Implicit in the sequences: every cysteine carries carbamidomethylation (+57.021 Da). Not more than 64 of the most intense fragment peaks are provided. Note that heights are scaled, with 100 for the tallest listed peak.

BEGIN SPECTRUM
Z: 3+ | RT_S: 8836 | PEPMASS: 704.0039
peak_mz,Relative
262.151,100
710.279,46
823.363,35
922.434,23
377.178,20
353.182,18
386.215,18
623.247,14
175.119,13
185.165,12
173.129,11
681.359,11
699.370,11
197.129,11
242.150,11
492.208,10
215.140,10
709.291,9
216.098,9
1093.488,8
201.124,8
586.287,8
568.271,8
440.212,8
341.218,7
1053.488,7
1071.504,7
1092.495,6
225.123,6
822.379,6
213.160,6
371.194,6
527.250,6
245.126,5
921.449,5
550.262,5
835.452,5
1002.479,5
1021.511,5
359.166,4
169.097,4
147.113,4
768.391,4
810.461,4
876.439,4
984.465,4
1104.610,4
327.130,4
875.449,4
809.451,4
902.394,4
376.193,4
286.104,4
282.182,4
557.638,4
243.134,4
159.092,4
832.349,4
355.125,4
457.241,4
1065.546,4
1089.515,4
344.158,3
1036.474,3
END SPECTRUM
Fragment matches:
175.119	y1
262.151	y2
377.178	y3
492.208	y4
623.247	y5
710.279	y6
823.363	y7
922.434	y8
1021.511	y9
243.134	b2
371.194	b3
586.287	b5
699.370	b6
1002.479	b9
1089.515	b10
245.126	y2-NH3
359.166	y3-H2O
225.123	b2-H2O
353.182	b3-H2O
440.212	b4-H2O
568.271	b5-H2O
681.359	b6-H2O
768.391	b7-H2O
984.465	b9-H2O
1071.504	b10-H2O
215.140	a2
173.129	internal-IS-CO
185.165	internal-VL-CO
201.124	internal-IS
213.160	internal-VL
216.098	internal-QS
242.150	internal-LQ
344.158	internal-QSQ
457.241	internal-LQSQ
Candidates, best first: {"ELQSQISDTSVVLSMDN[Deamidated]SR": 0.99}
Mods: deamidation on N17
Molecular formula: C85H144N24O36S
Calculated monoisotopic mass: 2108.9896 Da
Precursor error: +0.1 ppm
Share of listed intensity explained: 73%
Bond coverage: 14 of 18
Precursor neutral mass: 2108.990 Da

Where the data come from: The sample under study is from Homo sapiens. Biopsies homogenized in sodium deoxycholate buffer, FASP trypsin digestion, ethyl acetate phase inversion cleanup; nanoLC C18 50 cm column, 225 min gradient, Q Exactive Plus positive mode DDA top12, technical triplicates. The sample: material: colon mucosa biopsy (sigmoid); clinical group: healthy control; method: nanoLC C18, Q Exactive Plus, positive DDA, label-free. MS/MS fragmentation: HCD.